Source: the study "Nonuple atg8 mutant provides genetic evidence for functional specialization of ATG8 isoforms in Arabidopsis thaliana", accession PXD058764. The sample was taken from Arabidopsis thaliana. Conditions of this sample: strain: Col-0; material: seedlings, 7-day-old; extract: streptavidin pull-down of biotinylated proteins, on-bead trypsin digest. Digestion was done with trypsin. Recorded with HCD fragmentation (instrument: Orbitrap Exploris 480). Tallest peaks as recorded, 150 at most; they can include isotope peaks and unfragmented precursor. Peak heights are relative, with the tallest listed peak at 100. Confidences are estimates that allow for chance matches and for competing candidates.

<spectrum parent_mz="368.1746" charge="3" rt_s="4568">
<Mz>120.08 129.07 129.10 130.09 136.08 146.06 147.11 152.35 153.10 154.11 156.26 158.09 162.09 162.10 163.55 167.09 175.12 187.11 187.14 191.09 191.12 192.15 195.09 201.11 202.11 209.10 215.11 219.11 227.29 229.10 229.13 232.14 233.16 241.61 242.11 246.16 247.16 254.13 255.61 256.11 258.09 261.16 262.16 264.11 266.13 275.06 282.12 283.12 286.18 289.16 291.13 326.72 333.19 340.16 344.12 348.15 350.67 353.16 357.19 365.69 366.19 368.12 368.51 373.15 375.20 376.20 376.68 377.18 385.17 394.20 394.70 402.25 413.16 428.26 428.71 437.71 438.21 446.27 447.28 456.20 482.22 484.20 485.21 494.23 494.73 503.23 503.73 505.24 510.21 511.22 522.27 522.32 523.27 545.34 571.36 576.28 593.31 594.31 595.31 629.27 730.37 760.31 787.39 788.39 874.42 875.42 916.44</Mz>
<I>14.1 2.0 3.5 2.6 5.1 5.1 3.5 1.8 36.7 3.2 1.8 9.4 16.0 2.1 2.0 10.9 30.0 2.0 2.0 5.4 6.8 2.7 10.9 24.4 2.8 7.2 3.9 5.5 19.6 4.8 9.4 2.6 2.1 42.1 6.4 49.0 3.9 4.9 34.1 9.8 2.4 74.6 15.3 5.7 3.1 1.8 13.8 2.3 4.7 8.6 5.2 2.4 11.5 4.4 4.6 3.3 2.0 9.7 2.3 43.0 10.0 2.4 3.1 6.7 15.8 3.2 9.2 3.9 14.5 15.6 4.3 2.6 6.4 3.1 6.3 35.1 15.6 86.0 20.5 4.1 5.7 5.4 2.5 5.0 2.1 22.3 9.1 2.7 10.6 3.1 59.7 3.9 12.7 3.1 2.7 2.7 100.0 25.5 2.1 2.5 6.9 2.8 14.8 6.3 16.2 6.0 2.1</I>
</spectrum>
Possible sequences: {"PMSGHAFEAR": 0.99}
PTMs: none
Formula: C47H71N15O14S
Share of listed intensity explained: 61%
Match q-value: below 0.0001
Precursor neutral mass: 1101.502 Da
Residues whose order the peaks leave open: none
Marked peaks: 175.12 y1 | 246.16 y2 | 375.20 y3 | 522.27 y4 | 593.31 y5 | 730.37 y6 | 365.69 y6 2+ | 787.39 y7 | 394.20 y7 2+ | 874.42 y8 | 437.71 y8 2+ | 503.23 y9 2+ | 229.10 b2 | 373.15 b4 | 510.21 b5 | 255.61 b5 2+ | 291.13 b6 2+ | 158.09 y1-NH3 | 229.13 y2-NH3 | 357.19 y3-H2O | 505.24 y4-NH3 | 576.28 y5-NH3 | 428.71 y8-H2O 2+ | 494.23 y9-H2O 2+ | 201.11 a2 | 482.22 a5 | 167.09 GH-CO internal | 191.12 AF-CO internal | 195.09 GH internal | 209.10 HA internal | 219.11 AF internal | 264.11 SGH-H2O internal | 266.13 GHA internal | 282.12 SGH internal | 348.15 AFE internal | 353.16 SGHA internal | 413.16 MSGH internal | 485.21 HAFE internal | 120.08 imm(F) | 202.11 a2 M+1 | 247.16 y2 M+1 | 256.11 b5 2+ M+1 | 283.12 SGH internal M+1 | 366.19 y6 2+ M+1 | 376.20 y3 M+1 | 394.70 y7 2+ M+1 | 438.21 y8 2+ M+1 | 494.73 y9-H2O 2+ M+1 | 503.73 y9 2+ M+1 | 511.22 b5 M+1 | 523.27 y4 M+1 | 594.31 y5 M+1 | 595.31 y5 M+2 | 788.39 y7 M+1 | 875.42 y8 M+1